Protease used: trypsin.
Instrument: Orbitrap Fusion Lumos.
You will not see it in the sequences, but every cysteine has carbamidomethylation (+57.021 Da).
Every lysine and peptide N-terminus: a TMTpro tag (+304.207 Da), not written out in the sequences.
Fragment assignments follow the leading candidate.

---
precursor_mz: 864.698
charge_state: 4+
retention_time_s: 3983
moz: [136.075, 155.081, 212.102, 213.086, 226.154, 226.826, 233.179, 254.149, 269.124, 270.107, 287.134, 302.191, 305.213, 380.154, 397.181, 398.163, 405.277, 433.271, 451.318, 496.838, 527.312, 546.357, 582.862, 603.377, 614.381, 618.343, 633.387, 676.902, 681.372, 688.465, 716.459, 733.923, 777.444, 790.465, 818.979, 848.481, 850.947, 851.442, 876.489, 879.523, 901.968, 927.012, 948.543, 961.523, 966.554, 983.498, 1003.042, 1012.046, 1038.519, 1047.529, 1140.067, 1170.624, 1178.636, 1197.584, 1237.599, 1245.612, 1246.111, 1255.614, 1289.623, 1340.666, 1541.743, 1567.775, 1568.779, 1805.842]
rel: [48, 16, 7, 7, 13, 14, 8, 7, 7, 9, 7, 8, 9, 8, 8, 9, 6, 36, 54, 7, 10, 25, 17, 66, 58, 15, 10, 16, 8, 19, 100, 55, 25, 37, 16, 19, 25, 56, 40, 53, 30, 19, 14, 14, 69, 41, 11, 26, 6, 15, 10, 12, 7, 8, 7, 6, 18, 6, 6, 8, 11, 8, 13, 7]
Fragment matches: y1 (451.32) | y2 (614.38) | y3 (777.44) | y4 (848.48) | y8^2 (681.37) | y11^2 (851.44) | y12^2 (901.97) | y13^2 (983.50) | y14^2 (1047.53) | y16^2 (1140.07) | y18^2 (1245.61) | b1 (433.27) | b2 (546.36) | b3 (603.38) | b4 (716.46) | b5 (879.52) | b6 (966.55) | y14-18^2 (1038.52) | b6-18 (948.54) | b19-18^2 (1246.11) | a1 (405.28) | a4 (688.47) | internal PN (212.10) | internal PNG (269.12) | internal PNGQ (397.18) | Y immonium (136.08) | cleaved tag (305.21)
Proposed peptides:
* QIGIYSPNGQQYTPQDREQ(deam)VAYYK | more likely than not
* QIGIYSPNGQQYTPQ(deam)DREQVAYYK | less likely
The doubt is over which residue is modified.
Precursor neutral mass: 3454.763 Da